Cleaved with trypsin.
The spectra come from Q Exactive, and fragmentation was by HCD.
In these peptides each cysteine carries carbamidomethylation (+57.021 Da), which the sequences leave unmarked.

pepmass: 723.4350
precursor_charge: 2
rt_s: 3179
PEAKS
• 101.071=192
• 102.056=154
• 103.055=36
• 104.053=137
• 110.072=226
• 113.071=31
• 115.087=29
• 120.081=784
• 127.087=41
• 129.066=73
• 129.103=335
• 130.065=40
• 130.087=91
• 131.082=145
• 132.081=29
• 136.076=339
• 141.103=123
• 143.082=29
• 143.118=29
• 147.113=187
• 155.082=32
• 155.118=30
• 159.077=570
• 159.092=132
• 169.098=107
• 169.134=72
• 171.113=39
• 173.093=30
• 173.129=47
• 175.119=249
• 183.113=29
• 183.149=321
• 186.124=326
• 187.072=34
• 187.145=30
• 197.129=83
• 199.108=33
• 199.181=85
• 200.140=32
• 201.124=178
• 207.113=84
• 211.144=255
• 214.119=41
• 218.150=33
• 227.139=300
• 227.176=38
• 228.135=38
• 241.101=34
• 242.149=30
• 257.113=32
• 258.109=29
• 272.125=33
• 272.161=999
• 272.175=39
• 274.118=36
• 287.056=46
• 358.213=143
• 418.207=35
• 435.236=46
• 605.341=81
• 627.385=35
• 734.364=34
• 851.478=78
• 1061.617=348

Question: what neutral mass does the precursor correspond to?
A neutral mass of 1444.855 Da follows from (m/z − 1.00728) × 2.

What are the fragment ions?
272.161 b(3), 120.081 immonium F, 159.077 b(2), 1061.617 y(9), 136.076 immonium Y, 183.149 internal IP-28, 211.144 internal IP, 175.119 y(1), 131.082 a(2), 358.213 internal PLF, 199.181 internal LI-28, 605.341 y(5), 851.478 y(7), 435.236 y(3), 171.113 internal GI, 227.176 internal LI, 627.385 internal PLFVGI, 418.207 y(3)-17, 143.118 internal GI-28

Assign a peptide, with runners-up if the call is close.
SALIPLFVGIPYR - 98%

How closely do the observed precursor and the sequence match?
The deviation from the calculated m/z of 723.4294 is +7.8 ppm.